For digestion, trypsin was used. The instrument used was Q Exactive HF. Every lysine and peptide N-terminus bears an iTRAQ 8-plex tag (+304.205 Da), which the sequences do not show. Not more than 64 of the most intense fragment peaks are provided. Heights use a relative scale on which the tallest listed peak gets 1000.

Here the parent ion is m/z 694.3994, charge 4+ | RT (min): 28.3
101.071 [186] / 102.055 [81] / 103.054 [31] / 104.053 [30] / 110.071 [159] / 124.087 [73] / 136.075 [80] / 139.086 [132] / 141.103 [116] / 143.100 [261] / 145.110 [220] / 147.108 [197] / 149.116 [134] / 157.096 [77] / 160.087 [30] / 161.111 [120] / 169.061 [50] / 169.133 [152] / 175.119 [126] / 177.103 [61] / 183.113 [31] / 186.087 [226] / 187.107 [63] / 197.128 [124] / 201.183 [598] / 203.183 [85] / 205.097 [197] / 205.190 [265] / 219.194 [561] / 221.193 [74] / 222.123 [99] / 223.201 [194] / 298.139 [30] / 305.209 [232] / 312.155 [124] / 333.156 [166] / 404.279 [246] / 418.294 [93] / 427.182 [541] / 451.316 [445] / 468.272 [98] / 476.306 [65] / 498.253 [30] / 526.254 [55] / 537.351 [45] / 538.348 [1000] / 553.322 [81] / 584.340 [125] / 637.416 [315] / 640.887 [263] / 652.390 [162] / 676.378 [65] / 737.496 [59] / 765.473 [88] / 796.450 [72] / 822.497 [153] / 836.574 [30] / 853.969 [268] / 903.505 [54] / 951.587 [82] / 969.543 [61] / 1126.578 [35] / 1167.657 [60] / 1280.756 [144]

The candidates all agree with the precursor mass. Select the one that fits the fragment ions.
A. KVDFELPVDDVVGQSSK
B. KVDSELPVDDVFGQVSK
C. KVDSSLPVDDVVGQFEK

B, sequence KVDSELPVDDVFGQVSK.

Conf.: confident
Peak labels: 101.071 -> immonium Q, 102.055 -> immonium E, 305.209 -> cleaved tag, 312.155 -> internal PVD, 333.156 -> internal FGQ, 427.182 -> internal PVDD, 451.316 -> y1, 476.306 -> b3^2+, 538.348 -> y2, 584.340 -> b5^2+, 637.416 -> y3, 640.887 -> b6^2+, 765.473 -> y4, 796.450 -> b9^2+, 822.497 -> y5, 836.574 -> b2, 853.969 -> b10^2+, 903.505 -> b11^2+, 1280.756 -> b6